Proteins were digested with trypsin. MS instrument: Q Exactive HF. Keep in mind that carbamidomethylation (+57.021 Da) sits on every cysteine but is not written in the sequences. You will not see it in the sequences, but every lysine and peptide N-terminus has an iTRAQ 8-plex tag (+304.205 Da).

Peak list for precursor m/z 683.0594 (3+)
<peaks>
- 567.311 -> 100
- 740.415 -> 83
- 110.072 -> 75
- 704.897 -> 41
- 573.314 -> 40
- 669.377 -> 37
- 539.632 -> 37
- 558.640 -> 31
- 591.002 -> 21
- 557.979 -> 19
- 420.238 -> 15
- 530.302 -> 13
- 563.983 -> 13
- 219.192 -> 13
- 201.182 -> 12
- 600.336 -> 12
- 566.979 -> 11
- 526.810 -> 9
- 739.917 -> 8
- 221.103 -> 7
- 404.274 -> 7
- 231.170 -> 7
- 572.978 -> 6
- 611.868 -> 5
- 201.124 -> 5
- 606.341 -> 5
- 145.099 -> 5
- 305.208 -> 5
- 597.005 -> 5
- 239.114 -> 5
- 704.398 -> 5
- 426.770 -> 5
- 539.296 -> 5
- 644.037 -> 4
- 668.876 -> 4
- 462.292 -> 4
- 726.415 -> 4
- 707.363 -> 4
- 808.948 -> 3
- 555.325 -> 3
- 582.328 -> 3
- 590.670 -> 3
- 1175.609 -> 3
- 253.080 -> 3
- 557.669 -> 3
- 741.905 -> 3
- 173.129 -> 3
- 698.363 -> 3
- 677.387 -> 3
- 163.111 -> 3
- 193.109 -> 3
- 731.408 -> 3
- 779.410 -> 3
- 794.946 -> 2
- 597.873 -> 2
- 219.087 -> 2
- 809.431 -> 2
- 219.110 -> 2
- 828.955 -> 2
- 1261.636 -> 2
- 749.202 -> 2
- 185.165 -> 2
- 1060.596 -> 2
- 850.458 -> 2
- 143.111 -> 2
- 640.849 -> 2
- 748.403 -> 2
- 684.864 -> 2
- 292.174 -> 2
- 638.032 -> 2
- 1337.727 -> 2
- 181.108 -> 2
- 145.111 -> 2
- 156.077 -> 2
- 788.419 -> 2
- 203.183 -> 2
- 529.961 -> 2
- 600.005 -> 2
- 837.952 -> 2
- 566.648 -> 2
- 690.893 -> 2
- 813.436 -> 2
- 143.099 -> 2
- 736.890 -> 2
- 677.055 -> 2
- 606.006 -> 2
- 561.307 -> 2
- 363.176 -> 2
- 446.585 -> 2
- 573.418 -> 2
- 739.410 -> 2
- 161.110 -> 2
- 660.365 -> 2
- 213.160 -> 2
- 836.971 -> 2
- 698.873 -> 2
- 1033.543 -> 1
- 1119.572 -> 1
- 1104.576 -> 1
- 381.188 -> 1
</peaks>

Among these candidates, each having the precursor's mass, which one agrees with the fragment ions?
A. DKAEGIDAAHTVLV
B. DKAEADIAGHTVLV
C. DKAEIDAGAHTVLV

A
b and y ion matches: 12 for A, 7 for B and 8 for C.

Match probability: 99%
Annotated peaks: b9²⁺ at 740.415, H immonium at 110.072, b8²⁺ at 704.897, b7²⁺ at 669.377, b1 at 420.238, b4²⁺ at 526.810, y2 at 231.170, b6²⁺ at 611.868, b2²⁺ at 426.770, b3²⁺ at 462.292, b10²⁺ at 808.948, b5²⁺ at 555.325, precursor-NH3³⁺ at 677.387, b9-H2O²⁺ at 731.408, b11-H2O²⁺ at 850.458, b7 at 1337.727, precursor-H2O³⁺ at 677.055, b7-H2O²⁺ at 660.365, y2-H2O at 213.160, int. AAHT at 381.188